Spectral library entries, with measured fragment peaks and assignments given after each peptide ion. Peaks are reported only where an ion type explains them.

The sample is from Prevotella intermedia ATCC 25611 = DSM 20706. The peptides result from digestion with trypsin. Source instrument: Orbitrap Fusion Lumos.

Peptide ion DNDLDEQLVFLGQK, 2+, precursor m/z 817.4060
101.070 (rel. 0.04) [Imm-Q]
120.080 (rel. 0.06) [Imm-F]
129.102 (rel. 0.16) [y1-H2O]
130.086 (rel. 0.07) [y1-NH3]
147.112 (rel. 0.20) [y1]
186.087 (rel. 0.06) [internal GQ]
201.122 (rel. 0.11) [internal DL-CO]
202.082 (rel. 0.06) [a2]
212.066 (rel. 0.08) [b2-H2O]
213.049 (rel. 0.14) [b2-NH3]
229.117 (rel. 0.05) [internal DL]
230.076 (rel. 0.52) [b2]
233.164 (rel. 0.10) [internal FL-CO]
240.097 (rel. 0.11) [internal EQ-H2O]
242.149 (rel. 0.05) [internal QL]
245.076 (rel. 0.10) [internal DE]
257.160 (rel. 0.10) [y2-H2O]
258.107 (rel. 0.14) [internal EQ]
258.144 (rel. 0.08) [y2-NH3]
261.159 (rel. 0.17) [internal FL]
275.171 (rel. 0.08) [y2]
299.170 (rel. 0.05) [internal LGQ]
315.165 (rel. 0.12) [y3-NH3]
327.092 (rel. 0.10) [b3-H2O]
328.076 (rel. 0.27) [b3-NH3]
332.191 (rel. 0.72) [y3]
341.217 (rel. 0.04) [internal QLV]
344.144 (rel. 0.10) [internal DLD]
345.103 (rel. 1.00) [b3]
353.181 (rel. 0.09) [internal EQL-H2O]
360.226 (rel. 0.04) [internal LVF]
371.190 (rel. 0.05) [internal EQL]
373.133 (rel. 0.15) [internal DEQ]
430.190 (rel. 0.05) [a4]
441.161 (rel. 0.06) [b4-NH3]
445.275 (rel. 0.42) [y4]
458.185 (rel. 0.12) [b4]
486.218 (rel. 0.16) [internal LDEQ]
556.186 (rel. 0.08) [b5-NH3]
573.214 (rel. 0.07) [b5]
592.343 (rel. 0.84) [y5]
691.410 (rel. 0.39) [y6]
702.261 (rel. 0.05) [b6]
804.493 (rel. 0.34) [y7]
915.525 (rel. 0.09) [y8-NH3]
926.370 (rel. 0.05) [b8-NH3]
932.550 (rel. 0.17) [y8]
1043.579 (rel. 0.06) [y9-H2O]
1061.589 (rel. 0.18) [y9]
1176.616 (rel. 0.51) [y10]
1289.699 (rel. 0.12) [y11]
1404.726 (rel. 0.05) [y12]
Estimated confidence: very strong, 99%

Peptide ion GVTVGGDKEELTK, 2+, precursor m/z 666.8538
129.102 (rel. 0.79) [a2]
130.086 (rel. 0.15) [y1-NH3]
147.113 (rel. 0.50) [y1]
157.097 (rel. 0.27) [b2]
230.150 (rel. 0.11) [a3]
240.134 (rel. 0.47) [b3-H2O]
248.161 (rel. 0.27) [y2]
258.145 (rel. 0.75) [b3]
339.202 (rel. 0.18) [b4-H2O]
488.751 (rel. 0.24) [y9++]
490.287 (rel. 0.11) [y4]
538.286 (rel. 0.42) [y10++]
588.810 (rel. 0.48) [y11++]
747.428 (rel. 0.07) [y6]
862.455 (rel. 0.11) [y7]
919.475 (rel. 0.20) [y8]
958.486 (rel. 0.09) [y9-H2O]
972.459 (rel. 0.07) [b10]
976.496 (rel. 1.00) [y9]
1075.563 (rel. 0.24) [y10]
1176.609 (rel. 0.21) [y11]
Estimated confidence: very strong, 99%